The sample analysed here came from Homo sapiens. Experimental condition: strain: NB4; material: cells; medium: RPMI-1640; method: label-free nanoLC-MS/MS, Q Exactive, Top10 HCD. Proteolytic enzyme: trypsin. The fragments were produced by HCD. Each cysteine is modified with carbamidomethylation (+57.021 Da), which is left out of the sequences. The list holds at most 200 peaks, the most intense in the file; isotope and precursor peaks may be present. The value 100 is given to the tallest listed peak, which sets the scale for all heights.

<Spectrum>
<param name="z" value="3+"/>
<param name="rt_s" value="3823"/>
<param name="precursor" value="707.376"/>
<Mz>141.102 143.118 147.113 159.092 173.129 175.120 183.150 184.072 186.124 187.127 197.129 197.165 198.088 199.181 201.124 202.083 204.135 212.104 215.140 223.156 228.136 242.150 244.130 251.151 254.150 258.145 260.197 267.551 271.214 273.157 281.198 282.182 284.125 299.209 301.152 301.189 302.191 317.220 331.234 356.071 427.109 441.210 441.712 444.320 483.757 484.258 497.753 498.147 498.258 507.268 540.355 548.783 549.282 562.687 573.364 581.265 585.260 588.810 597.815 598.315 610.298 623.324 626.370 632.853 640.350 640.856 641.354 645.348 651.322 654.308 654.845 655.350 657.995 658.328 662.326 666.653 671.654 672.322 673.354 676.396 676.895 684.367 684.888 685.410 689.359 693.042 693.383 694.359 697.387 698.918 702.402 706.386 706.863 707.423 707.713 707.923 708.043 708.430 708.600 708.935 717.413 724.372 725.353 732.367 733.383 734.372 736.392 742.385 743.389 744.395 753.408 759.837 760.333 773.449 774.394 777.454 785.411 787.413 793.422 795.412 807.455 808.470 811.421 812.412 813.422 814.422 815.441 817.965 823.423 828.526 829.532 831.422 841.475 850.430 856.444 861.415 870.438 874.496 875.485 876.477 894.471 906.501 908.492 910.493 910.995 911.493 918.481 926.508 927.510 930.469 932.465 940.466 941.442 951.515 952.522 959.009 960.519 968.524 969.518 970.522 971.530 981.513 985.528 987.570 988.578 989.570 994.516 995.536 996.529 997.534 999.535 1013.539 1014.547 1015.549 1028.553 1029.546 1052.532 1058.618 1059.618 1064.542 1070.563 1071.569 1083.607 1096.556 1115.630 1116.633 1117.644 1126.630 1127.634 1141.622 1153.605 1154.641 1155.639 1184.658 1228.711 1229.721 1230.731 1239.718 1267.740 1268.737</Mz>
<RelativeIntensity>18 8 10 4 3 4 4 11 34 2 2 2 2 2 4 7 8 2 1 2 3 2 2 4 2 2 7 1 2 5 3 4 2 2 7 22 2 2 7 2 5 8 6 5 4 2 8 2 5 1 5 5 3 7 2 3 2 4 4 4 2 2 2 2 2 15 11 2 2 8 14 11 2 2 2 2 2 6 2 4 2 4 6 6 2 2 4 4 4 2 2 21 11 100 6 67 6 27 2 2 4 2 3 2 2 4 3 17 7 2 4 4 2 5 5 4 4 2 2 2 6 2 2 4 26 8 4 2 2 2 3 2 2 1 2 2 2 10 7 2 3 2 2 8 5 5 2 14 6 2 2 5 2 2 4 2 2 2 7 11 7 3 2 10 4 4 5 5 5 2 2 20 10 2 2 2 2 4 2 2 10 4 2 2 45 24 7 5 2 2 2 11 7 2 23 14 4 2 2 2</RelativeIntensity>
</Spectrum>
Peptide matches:
  (carb)-SAVADKHELLSLASSNHLGK	99%
Formula: C90H150N28O31 | Monoisotopic mass: 2119.1022 Da | Matched intensity: 25% | Cleavages seen: 14 of 19 | Organism: Homo sapiens | Neutral mass: 2119.106 Da | Order taken from the database: A4-K6, H7-E8, S15-H17
Fragment matches:
| m/z | ion |
|---|---|
| 186.124 | y2-H2O |
| 813.422 | y8 |
| 1013.539 | y10 |
| 742.385 | y7 |
| 926.508 | y9 |
| 184.072 | b2-H2O |
| 147.113 | y1 |
| 1014.547 | y10 M+1 |
| 814.422 | y8 M+1 |
| 497.753 | b9²⁺ |
| 441.210 | b8²⁺ |
| 204.135 | y2 |
| 910.493 | y17²⁺ |
| 202.083 | b2 |
| 301.152 | b3 |
| 743.389 | y7 M+1 |
| 927.510 | y9 M+1 |
| 441.712 | b8²⁺ M+1 |
| 910.995 | y17²⁺ M+1 |
| 1126.630 | y11 |
| 995.536 | y19²⁺ |
| 498.258 | b9²⁺ M+1 |
| 911.493 | y17²⁺ M+2 |
| 273.157 | a3 |
| 588.810 | b11-H2O²⁺ |
| 753.408 | y14²⁺ |
| 597.815 | b11²⁺ |
| 598.315 | b11²⁺ M+1 |
| 725.353 | y7-NH3 |
| 299.209 | y3-H2O |
| 640.350 | y18³⁺ |
| 1015.549 | y10 M+2 |
| 645.348 | b12-H2O²⁺ |
| 1127.634 | y11 M+1 |
| 317.220 | y3 |
| 724.372 | y7-H2O |
| 733.383 | b14²⁺ |
| 951.515 | y18-NH3²⁺ |
| 242.150 | int(AVA) |
| 908.492 | y9-H2O |
| 795.412 | y8-H2O |
| 1239.718 | y12 |
| 187.127 | y2-H2O M+1 |
| 744.395 | y7 M+2 |
| 507.268 | y10²⁺ |